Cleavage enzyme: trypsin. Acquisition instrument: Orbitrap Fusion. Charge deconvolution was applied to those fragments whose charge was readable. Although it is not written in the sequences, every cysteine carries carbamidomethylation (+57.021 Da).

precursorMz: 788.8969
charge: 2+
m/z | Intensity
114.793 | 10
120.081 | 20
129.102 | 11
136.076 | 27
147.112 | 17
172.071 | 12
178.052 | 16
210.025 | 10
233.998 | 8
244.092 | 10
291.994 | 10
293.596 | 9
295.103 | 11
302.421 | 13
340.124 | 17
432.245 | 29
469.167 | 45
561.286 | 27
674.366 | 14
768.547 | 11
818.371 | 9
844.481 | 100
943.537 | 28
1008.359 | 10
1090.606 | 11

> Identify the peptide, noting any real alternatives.
EGGNEFVGLIEGLDK - secure, 99%

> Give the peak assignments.
147.112  y1 +K
432.245  y4 +GLD
561.286  y5 +E
674.366  y6 +I
844.481  y8 +GL
943.537  y9 +V
1090.606  y10 +F
244.092  b3 +EGG
129.102  y1-H2O
340.124  b4-H2O
469.167  b5-H2O
172.071  int GN
120.081  Imm-F

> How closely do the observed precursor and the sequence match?
The calculated m/z is 788.8963, so the error is +0.8 ppm.

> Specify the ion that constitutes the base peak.
That peak, m/z 844.481, is y8: the last 8 residues (GLIEGLDK), charge 1+.